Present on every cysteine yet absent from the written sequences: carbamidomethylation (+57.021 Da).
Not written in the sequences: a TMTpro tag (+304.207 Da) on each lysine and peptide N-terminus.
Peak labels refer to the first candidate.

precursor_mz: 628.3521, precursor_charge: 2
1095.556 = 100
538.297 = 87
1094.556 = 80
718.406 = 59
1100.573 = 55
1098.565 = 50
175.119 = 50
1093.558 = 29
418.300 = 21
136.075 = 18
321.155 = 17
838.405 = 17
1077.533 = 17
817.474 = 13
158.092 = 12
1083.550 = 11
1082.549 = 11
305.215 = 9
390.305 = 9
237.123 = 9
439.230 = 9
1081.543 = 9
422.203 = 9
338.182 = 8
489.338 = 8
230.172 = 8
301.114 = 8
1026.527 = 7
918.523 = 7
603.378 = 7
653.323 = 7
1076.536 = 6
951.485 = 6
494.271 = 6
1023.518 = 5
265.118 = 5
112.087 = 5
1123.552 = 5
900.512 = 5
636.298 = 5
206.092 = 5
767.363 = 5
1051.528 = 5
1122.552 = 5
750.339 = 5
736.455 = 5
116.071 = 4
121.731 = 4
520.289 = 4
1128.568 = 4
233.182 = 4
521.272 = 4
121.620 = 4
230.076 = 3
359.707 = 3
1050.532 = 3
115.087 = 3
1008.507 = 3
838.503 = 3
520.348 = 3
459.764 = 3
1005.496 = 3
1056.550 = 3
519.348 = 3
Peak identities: 175.119 = y(1); 338.182 = y(2); 439.230 = y(3); 538.297 = y(4); 653.323 = y(5); 767.363 = y(6); 838.405 = y(7); 418.300 = b(1); 489.338 = b(2); 603.378 = b(3); 718.406 = b(4); 817.474 = b(5); 918.523 = b(6); 158.092 = y(1)-NH3; 321.155 = y(2)-NH3; 422.203 = y(3)-NH3; 520.289 = y(4)-H2O; 521.272 = y(4)-NH3; 636.298 = y(5)-NH3; 750.339 = y(6)-NH3; 900.512 = b(6)-H2O; 390.305 = a(1); 230.076 = int ND; 237.123 = int TY-CO; 265.118 = int TY; 301.114 = int AND; 112.087 = immonium R-NH3; 136.075 = immonium Y; 305.215 = intact tag
What it could be: {"LANDVTYR": "very high"}
Chemical formula: C49[13C]7H91N13[15N]2O17
Theoretical neutral mass: 1254.6893 Da
Source protein: DNA-binding protein SMUBP-2 (IGHMBP2, P38935)
Location: 139-146
Precursor neutral mass: 1254.690 Da

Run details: The sample under study is from Homo sapiens. Recorded for this sample: material: cells. Proteolysis was carried out with trypsin. Precursor fragmentation: HCD.